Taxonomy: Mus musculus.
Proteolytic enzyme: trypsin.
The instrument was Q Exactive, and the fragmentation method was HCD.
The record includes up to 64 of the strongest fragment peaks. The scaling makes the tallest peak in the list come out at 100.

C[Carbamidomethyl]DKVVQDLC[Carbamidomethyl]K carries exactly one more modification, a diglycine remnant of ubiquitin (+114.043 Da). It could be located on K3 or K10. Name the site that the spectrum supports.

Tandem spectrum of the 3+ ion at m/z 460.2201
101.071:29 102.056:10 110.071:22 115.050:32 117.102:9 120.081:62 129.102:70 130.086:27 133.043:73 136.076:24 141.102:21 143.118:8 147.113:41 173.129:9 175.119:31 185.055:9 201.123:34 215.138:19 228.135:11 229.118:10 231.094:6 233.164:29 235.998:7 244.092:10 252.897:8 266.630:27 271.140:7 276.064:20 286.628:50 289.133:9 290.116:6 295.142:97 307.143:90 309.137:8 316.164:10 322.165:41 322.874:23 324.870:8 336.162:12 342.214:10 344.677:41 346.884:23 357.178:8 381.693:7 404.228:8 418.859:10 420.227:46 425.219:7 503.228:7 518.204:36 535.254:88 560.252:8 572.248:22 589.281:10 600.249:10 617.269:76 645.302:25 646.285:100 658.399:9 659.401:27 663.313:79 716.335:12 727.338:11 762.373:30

The site that agrees with y2 at 307.143, y4 at 535.254 and y5 at 663.313 is K3 and not K10. The modification lies on K3, hence C[Carbamidomethyl]DK[GG]VVQDLC[Carbamidomethyl]K.

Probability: 0.99
Peak annotations: imm(Q) (101.07); y1-H2O (129.10); y1-NH3 (130.09); a1 (133.04); y1 (147.11); int. DL-CO (201.12); int. VQ (228.14); int. DL (229.12); int. QD (244.09); b2 (276.06); y2-H2O (289.13); y2-NH3 (290.12); y2 (307.14); b4^2+ (309.14); int. K[GG]V (342.21); int. QDL (357.18); y6^2+ (381.69); y3 (420.23); b3 (518.20); y4 (535.25); b4-NH3 (600.25); b4 (617.27); y5-H2O (645.30); y5-NH3 (646.29); y5 (663.31); b5 (716.34); y6 (762.37)